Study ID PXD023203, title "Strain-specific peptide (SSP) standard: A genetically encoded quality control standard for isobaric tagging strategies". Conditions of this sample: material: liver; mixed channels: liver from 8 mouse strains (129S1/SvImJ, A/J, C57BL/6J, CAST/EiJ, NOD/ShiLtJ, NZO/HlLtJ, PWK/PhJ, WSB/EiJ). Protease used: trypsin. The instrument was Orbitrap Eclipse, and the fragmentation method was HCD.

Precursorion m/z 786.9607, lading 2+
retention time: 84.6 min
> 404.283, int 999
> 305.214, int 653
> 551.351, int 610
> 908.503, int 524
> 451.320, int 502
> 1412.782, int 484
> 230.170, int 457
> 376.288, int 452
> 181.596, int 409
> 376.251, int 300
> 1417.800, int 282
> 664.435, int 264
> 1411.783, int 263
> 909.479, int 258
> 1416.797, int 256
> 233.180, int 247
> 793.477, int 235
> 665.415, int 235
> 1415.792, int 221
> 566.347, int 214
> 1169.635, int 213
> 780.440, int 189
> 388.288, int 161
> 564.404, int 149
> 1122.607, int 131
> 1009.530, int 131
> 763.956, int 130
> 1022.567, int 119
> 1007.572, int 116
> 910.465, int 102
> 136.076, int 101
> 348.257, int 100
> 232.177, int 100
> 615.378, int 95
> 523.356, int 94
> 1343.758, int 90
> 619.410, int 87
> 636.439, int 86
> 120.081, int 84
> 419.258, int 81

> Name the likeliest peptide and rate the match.
(+304.21)-VFIEDVS(+27.99)K(+304.21) (confidence 0.90)

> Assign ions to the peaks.
451.320 -> y1 +K(+304.21); 566.347 -> y2 +S(+27.99); 665.415 -> y3 +V; 780.440 -> y4 +D; 909.479 -> y5 +E; 1022.567 -> y6 +I; 1169.635 -> y7 +F; 404.283 -> b1 +(+304.21)-V; 551.351 -> b2 +F; 664.435 -> b3 +I; 793.477 -> b4 +E; 908.503 -> b5 +D; 1007.572 -> b6 +V; 1122.607 -> b7 +S(+27.99); 376.288 -> a1; 523.356 -> a2; 636.439 -> a3; 120.081 -> immonium F; 305.214 -> cleaved tag

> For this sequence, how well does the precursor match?
Calculated m/z: 786.9601; error: +0.8 ppm.

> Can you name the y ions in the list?
y1, y2, y3, y4, y5, y6 and y7.